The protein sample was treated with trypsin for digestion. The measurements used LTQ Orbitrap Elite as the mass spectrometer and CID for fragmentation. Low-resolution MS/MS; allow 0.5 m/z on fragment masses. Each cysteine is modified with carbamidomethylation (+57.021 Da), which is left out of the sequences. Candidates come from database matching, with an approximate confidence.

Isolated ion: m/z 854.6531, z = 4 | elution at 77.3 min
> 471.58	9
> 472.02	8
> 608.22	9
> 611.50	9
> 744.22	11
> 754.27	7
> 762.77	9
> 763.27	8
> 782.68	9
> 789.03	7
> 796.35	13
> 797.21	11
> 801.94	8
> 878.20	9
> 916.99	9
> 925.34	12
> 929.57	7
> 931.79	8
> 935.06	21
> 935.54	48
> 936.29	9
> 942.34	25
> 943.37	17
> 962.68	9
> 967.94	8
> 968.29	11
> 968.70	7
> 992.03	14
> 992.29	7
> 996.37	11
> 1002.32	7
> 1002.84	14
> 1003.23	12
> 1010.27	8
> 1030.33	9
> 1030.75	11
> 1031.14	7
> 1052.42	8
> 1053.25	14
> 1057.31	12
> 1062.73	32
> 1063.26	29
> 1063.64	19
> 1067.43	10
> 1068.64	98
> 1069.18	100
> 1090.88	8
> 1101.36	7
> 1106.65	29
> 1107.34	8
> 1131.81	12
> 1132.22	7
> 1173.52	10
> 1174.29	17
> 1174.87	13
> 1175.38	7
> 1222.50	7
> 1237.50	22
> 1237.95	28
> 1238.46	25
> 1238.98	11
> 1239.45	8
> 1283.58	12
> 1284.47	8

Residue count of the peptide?
It has 31 residues.

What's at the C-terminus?
That is lysine (K).

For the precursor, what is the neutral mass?
3414.583 Da, the result of (m/z minus 1.00728) times 4.

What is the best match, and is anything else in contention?
VLDDAVGIDHGFMTTIHSYTGDQPTLDTMHK
Probability correct: 99%

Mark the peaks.
472.02 = y8^2, 744.22 = y6, 935.54 = y25^3, 942.34 = y8, 943.37 = y8 13C, 968.29 = y26^3, 992.03 = y27^3, 1030.33 = y28^3, 1052.42 = y9-18, 1062.73 = y29-18^3, 1068.64 = y29^3, 1173.52 = b22^2, 1237.95 = b23^2

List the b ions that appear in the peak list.
b22 and b23.